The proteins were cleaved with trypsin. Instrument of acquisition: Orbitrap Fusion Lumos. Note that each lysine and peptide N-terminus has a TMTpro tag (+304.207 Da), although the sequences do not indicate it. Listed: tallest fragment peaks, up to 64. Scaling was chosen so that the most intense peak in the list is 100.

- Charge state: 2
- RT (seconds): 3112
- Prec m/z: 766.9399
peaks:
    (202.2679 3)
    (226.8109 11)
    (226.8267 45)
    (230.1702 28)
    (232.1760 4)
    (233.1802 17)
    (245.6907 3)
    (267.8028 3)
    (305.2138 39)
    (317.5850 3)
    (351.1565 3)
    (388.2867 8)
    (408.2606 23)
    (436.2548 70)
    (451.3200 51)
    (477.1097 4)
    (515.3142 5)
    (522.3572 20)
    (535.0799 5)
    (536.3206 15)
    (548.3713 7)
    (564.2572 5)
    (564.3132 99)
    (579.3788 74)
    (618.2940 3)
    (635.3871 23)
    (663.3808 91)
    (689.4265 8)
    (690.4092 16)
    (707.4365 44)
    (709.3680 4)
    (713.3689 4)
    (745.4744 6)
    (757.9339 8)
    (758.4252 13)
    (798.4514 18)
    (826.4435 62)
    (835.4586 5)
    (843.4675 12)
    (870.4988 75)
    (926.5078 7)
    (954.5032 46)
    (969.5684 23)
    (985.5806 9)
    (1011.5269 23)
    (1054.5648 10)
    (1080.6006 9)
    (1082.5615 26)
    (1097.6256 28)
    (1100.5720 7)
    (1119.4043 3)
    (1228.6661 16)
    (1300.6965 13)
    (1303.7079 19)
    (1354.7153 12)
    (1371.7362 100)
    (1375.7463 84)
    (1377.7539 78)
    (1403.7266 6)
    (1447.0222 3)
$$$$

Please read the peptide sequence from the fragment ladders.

Precursor record: m/z 766.9399 | charge 2+ | neutral mass 1531.865 Da.

y series read C-terminus first; origin at water plus a proton (19.018):
y1 451.3200: +432.3022 = K(+304.21)
y2 522.3572: +71.0372 = A
y3 579.3788: +57.0216 = G
y4 707.4365: +128.0577 = Q
y5 870.4988: +163.0623 = Y
y6 969.5684: +99.0696 = V
y7 1097.6256: +128.0572 = Q
What remains between the final y ion and the whole peptide (MH+)? 435.25 = M with the terminal +304.21

The b series is read from the N-terminus and starts from a proton (1.007):
b1 436.2548: +435.2475 = M with the terminal +304.21
b2 564.3132: +128.0584 = Q
b3 663.3808: +99.0676 = V
b4 826.4435: +163.0627 = Y
b5 954.5032: +128.0597 = Q
b6 1011.5269: +57.0237 = G
b7 1082.5615: +71.0346 = A
Taking water and the last b ion from MH+ leaves 432.30 = K(+304.21)

Result: MQVYQGAK, 1531.868 Da (calculated).

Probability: 99%
Peaks accounted for: 305.2138: cleaved tag, 408.2606: a1, 436.2548: b1, 451.3200: y1, 522.3572: y2, 536.3206: a2, 564.3132: b2, 579.3788: y3, 635.3871: a3, 663.3808: b3, 689.4265: y4-H2O, 690.4092: y4-NH3, 707.4365: y4, 757.9339: precursor-H2O++, 758.4252: precursor-NH3++, 798.4514: a4, 826.4435: b4, 870.4988: y5, 926.5078: a5, 954.5032: b5, 969.5684: y6, 1011.5269: b6, 1054.5648: a7, 1080.6006: y7-NH3, 1082.5615: b7, 1097.6256: y7